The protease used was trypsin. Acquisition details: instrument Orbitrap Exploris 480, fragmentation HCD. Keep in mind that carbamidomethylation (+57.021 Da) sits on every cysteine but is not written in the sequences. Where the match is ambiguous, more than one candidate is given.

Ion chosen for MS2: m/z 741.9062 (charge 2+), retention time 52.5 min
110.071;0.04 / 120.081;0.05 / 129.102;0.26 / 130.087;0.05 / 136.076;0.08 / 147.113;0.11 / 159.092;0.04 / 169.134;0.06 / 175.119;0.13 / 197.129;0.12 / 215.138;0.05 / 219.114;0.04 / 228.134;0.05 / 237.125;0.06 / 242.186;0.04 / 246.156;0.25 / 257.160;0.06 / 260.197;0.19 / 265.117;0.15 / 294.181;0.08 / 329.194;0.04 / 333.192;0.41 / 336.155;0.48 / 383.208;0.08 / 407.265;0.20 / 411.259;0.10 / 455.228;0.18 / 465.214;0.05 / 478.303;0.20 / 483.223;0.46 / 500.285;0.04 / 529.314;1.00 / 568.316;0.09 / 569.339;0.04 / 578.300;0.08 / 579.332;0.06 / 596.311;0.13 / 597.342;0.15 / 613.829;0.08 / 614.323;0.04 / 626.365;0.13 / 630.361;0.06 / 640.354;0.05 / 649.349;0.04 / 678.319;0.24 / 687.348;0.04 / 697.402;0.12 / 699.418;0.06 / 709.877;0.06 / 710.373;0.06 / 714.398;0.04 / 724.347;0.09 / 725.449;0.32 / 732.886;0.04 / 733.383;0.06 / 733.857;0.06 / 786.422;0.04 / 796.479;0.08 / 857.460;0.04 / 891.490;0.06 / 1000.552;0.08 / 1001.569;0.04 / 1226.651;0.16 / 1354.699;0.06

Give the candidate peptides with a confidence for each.
KGAPEGFVAPVTPGR
How sure: firm

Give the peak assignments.
y1 175.119, y3 329.194, y5 529.314, y6 626.365, y7 697.402, y8 796.479, y10 1000.552, y12 1226.651, y12^2 613.829, y13^2 649.349, y14 1354.699, b3 257.160, b7 687.348, b8 786.422, b9 857.460, y13-H2O^2 640.354, p-NH3^2 733.383, F immonium 120.081

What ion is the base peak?
m/z 529.314 = y5; the last 5 residues (VTPGR), charge 1+.

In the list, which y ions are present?
y1, y3, y5, y6, y7, y8, y10, y12, y13 and y14.

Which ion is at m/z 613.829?
m/z 613.829 is labelled y12^2, which refers to the last 12 residues (PEGFVAPVTPGR), charge 2+.